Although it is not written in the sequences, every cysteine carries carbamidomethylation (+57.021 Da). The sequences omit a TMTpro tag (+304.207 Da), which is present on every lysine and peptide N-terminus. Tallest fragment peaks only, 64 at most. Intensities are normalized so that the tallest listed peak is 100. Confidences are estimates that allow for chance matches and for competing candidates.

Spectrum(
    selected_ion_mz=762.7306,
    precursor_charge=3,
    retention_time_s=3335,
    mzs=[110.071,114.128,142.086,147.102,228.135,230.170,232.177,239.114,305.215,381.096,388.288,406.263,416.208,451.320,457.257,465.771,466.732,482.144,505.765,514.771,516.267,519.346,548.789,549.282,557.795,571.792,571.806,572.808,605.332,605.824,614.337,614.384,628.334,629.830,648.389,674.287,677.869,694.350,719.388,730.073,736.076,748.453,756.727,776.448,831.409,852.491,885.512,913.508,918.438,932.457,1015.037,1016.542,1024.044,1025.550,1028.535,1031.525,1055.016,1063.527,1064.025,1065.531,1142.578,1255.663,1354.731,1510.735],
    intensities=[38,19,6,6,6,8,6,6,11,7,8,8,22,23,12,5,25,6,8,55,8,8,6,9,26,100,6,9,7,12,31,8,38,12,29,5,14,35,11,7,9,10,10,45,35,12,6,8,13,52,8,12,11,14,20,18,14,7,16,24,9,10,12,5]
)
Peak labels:
451.320  y1 +K
694.350  y2 +Y(ph)
831.409  y3 +H
416.208  y3 2+
932.457  y4 +T
466.732  y4 2+
1031.525  y5 +V
516.267  y5 2+
572.808  y6 2+ +I
629.830  y7 2+ +N
1510.735  y9 +HD
406.263  b1 +T
519.346  b2 +L
648.389  b3 +E
776.448  b4 +Q
913.508  b5 +H
457.257  b5 2+
1028.535  b6 +D
514.771  b6 2+
1142.578  b7 +N
571.792  b7 2+
1255.663  b8 +I
628.334  b8 2+
1354.731  b9 +V
677.869  b9 2+
918.438  b12 2+ +THY(ph)
505.765  b6-H2O 2+
719.388  b10-H2O 2+
748.453  a4
885.512  a5
730.073  p-H3PO4 3+
756.727  p-H2O 3+
228.135  int(NI)
239.114  int(TH)
381.096  int(HY(ph))
482.144  int(THY(ph))
110.071  imm(H)
305.215  cleaved tag
Leading candidate: TLEQHDNIVTHY(ph)K 0.99
Calculated monoisotopic mass: 2285.1702 Da | From protein: General vesicular transport factor p115 (USO1, O60763) | Position in protein: 644-656 | Species: Homo sapiens | Precursor neutral mass: 2285.170 Da | Residues the ladder does not order: none

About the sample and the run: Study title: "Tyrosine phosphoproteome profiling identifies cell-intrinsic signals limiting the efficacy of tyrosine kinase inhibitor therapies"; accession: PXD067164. This sample is of Homo sapiens origin. Conditions of this sample: material: cultured cancer cells; medium: RPMI-1640 with 10% FBS; extract: phosphotyrosine peptide immunoprecipitation then Fe-NTA enrichment. Protein digestion was performed with trypsin. Instrument: Orbitrap Exploris 480, HCD.